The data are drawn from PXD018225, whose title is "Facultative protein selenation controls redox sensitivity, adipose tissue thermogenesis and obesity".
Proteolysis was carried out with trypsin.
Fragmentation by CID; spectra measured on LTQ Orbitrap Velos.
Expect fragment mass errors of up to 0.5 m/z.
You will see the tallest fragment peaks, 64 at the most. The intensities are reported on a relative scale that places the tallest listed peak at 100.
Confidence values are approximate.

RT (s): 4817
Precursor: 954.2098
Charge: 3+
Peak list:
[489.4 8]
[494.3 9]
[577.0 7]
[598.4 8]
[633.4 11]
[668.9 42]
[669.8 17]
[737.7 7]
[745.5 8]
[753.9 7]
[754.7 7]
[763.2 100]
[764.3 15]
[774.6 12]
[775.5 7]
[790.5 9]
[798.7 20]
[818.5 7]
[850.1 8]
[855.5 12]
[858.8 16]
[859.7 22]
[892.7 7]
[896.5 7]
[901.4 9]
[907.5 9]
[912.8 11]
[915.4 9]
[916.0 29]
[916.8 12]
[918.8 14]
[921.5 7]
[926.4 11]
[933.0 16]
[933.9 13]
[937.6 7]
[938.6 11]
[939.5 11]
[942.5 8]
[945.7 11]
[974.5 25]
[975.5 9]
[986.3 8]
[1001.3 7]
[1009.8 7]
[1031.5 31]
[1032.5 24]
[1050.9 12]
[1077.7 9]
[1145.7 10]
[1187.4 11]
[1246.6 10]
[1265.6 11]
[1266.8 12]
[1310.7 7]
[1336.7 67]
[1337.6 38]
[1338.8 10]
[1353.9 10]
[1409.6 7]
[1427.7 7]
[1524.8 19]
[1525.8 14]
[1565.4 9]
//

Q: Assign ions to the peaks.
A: y2 at 489.4, b7^2+ at 577.0, b3 at 598.4, b8^2+ at 633.4, b9^2+ at 668.9, y13-H2O^2+ at 753.9, y13^2+ at 763.2, y5 at 790.5, y14^2+ at 798.7, b13-H2O^2+ at 850.1, y15^2+ at 855.5, b13^2+ at 858.8, y16-H2O^2+ at 896.5, b14^2+ at 916.0, y7 at 974.5, y7 isotope at 975.5, y8 at 1031.5, y8 isotope at 1032.5, b18-H2O^2+ at 1077.7, b8 at 1265.6, y21^2+ at 1266.8, b9 at 1336.7, b9 isotope at 1337.6, y12 at 1427.7, y13 at 1524.8, y13 isotope at 1525.8

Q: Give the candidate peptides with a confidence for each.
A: (tmt)-VRLPC(nem)QTLAPGPELGPSTAELK(tmt)
Estimated confidence: 99%

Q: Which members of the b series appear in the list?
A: b3, b7, b8, b9, b13 and b14.